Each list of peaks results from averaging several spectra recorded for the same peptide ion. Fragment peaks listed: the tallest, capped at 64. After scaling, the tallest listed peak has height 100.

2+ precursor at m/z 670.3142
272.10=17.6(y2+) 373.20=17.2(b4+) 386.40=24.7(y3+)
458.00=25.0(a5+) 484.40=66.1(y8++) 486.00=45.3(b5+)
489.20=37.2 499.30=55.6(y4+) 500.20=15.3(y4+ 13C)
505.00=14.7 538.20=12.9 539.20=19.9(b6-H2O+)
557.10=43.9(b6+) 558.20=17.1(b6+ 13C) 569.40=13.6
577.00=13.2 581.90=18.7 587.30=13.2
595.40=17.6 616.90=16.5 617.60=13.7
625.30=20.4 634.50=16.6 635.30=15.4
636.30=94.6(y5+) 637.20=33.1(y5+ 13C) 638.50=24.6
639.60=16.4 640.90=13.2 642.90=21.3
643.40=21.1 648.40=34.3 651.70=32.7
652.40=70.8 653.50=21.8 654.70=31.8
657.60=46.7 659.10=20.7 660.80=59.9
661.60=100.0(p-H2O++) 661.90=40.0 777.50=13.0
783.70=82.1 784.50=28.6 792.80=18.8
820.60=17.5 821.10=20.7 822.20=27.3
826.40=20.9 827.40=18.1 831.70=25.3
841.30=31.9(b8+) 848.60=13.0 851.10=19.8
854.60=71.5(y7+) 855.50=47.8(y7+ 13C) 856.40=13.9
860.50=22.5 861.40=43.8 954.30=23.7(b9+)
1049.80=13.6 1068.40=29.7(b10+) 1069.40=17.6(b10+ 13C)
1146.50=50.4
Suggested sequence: C(+39.99)GGDIAFHLNPR
Est. probability: 99%
Modifications: cyclised carbamidomethylation on C1 | Calculated monoisotopic mass: 1338.6139 Da | Explained intensity: 41% | Cleavages seen: 7 of 11

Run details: Organism of origin: Rattus norvegicus. The spectra were recorded with CID fragmentation. Low-resolution MS/MS; allow 0.5 m/z on fragment masses.